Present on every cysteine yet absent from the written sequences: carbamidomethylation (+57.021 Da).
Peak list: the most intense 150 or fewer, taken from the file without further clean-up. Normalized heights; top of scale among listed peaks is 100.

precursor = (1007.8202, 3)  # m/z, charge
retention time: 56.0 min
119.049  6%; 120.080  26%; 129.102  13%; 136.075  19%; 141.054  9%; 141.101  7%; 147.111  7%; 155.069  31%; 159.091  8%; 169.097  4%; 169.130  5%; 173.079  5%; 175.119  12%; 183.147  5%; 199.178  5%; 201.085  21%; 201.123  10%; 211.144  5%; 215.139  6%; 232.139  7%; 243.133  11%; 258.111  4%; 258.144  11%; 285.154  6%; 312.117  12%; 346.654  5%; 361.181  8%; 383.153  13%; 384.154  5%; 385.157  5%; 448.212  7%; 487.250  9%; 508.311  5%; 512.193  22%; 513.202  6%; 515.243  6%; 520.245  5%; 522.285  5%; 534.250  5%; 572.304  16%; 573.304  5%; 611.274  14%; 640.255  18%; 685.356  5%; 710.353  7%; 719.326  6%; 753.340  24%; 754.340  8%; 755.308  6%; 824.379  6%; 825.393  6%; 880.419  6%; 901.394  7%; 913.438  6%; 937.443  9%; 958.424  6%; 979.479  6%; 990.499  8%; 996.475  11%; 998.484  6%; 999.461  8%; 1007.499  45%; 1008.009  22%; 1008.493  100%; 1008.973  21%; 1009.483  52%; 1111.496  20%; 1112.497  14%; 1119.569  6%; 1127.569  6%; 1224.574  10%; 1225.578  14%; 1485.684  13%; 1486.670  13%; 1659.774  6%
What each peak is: 175.119 = y1 +R | 232.139 = y2 +G | 361.181 = y3 +E | 448.212 = y4 +S | 611.274 = y5 +Y | 710.353 = y6 +V | 824.379 = y7 +N | 1111.496 = y10 +DTA | 1224.574 = y11 +I | 1485.684 = y13 +NF | 312.117 = b3 +(-17.03)-QAE | 383.153 = b4 +A | 512.193 = b5 +E | 640.255 = b6 +Q | 753.340 = b7 +L | 996.475 = b10 +VGS | 285.154 = internal-GIN | 120.080 = imm F | 136.075 = imm Y | 384.154 = b4 iso1 | 754.340 = b7 iso1 | 1112.497 = y10 iso1 | 1225.578 = y11 iso1
Best candidate: (-17.03)-QAEAEQLVGSALDAGINFIDTANVYSEGR
Certainty: confident
Alternative assignments: none
PTMs: cyclisation to pyroglutamate on the N-terminus
Mass error: +0.8 ppm
Residues whose order the peaks leave open: Q1-E3, V8-S10, A11-I16, N17-F18, D20-A22

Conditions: Sample details: organism: human gut metagenome; material: feces (ex vivo cultured gut microbiota). Digest: trypsin. For these measurements the instrument was Orbitrap Exploris 480 and fragmentation was done by HCD.